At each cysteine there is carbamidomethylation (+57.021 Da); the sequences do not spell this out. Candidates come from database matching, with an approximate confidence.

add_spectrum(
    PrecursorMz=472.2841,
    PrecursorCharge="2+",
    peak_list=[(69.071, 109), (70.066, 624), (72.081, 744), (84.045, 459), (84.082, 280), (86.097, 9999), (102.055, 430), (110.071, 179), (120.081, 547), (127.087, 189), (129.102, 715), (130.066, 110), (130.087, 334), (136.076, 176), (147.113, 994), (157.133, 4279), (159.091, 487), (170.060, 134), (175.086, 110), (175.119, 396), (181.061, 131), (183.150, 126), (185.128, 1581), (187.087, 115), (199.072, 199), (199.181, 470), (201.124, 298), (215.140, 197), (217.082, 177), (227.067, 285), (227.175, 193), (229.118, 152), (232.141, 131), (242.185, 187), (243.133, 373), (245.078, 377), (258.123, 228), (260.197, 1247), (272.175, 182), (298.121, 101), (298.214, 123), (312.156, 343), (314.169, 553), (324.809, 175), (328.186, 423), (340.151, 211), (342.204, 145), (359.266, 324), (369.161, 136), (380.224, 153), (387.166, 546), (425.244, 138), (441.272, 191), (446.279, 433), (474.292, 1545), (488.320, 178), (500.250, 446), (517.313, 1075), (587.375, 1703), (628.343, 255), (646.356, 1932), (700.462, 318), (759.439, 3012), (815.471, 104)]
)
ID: ALIEAWLK
Estimated probability: 0.99
Formula: C46H74N10O11
Calculated monoisotopic mass: 942.5539 Da
Mass error: -0.2 ppm
Intensity explained: 73%
Bond coverage: 6 of 7
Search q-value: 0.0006
Identified fragments: 84.045 immonium E-H2O | 84.082 immonium K-NH3 | 86.097 immonium L/I | 102.055 immonium E | 129.102 y1-H2O | 130.087 y1-NH3 | 147.113 y1 | 157.133 a2 | 159.091 immonium W | 185.128 b2 | 199.181 internal-LI-CO | 215.140 internal-IE-CO | 227.175 internal-LI | 242.185 y2-H2O | 243.133 internal-IE | 258.123 internal-AW | 260.197 y2 | 298.214 b3 | 314.169 internal-IEA | 380.224 y6(2+) | 387.166 internal-EAW | 446.279 y3 | 500.250 internal-IEAW | 517.313 y4 | 628.343 y5-H2O | 646.356 y5 | 759.439 y6

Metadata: The sample is from Pseudomonas aeruginosa BWHPSA046. Lysate (1 mg/mL) incubated with CyC32yne 200 µM or DMSO overnight; click reaction with desthiobiotin-PEG3-azide; acetone precipitation; streptavidin enrichment; in-gel trypsin digestion; nanoLC-MS/MS on Q Exactive Plus (HCD). Sample details: strain: PAO1; material: total cell lysate; extract: streptavidin enrichment of desthiobiotin-clicked proteins. Digestion enzyme: trypsin. Recorded on Q Exactive Plus. These are deconvoluted peaks, so an ion of higher charge, the precursor included, can appear at its 1+ m/z.